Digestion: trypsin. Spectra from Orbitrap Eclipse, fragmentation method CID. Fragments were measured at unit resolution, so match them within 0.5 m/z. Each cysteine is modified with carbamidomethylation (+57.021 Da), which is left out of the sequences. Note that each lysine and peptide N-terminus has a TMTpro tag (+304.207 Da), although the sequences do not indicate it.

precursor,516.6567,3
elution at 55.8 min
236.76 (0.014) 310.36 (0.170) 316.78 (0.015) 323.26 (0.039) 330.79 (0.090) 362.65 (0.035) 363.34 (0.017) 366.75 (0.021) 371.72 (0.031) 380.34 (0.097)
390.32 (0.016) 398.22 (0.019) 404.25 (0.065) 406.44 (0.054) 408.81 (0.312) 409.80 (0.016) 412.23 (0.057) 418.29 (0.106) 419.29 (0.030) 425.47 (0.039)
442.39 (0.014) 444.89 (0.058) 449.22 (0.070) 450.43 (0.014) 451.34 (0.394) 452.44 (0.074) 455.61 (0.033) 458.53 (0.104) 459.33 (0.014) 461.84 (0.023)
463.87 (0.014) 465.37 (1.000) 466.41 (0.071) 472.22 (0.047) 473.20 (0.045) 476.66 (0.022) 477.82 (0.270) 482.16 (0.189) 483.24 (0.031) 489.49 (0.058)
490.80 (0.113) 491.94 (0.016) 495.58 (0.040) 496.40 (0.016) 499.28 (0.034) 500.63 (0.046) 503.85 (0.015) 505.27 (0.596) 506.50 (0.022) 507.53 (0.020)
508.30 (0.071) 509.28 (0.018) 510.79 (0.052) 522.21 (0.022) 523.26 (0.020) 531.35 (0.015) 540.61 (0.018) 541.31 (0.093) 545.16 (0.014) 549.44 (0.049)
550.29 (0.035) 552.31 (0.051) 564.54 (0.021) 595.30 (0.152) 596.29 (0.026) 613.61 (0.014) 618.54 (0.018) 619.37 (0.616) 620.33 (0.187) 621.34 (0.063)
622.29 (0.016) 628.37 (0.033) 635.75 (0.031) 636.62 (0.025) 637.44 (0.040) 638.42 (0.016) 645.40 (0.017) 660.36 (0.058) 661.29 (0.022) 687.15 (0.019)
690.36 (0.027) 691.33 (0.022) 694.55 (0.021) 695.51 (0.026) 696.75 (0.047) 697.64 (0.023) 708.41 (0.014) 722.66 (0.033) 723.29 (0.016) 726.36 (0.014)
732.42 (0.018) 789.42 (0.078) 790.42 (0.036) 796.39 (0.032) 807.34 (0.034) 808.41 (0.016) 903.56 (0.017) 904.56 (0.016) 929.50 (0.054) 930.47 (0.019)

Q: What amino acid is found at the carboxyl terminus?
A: Lysine, K.

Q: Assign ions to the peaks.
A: 310.36 y3 2+, 330.79 b3 2+, 380.34 b4 2+, 408.81 b5 2+, 451.34 y1, 452.44 y1 13C, 465.37 b6 2+, 619.37 y3, 620.33 y3 13C, 660.36 b3, 661.29 b3 13C, 789.42 y5, 790.42 y5 13C, 929.50 b6, 930.47 b6 13C

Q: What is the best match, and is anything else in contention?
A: AFHVGLPAK
Chance of being right: 0.99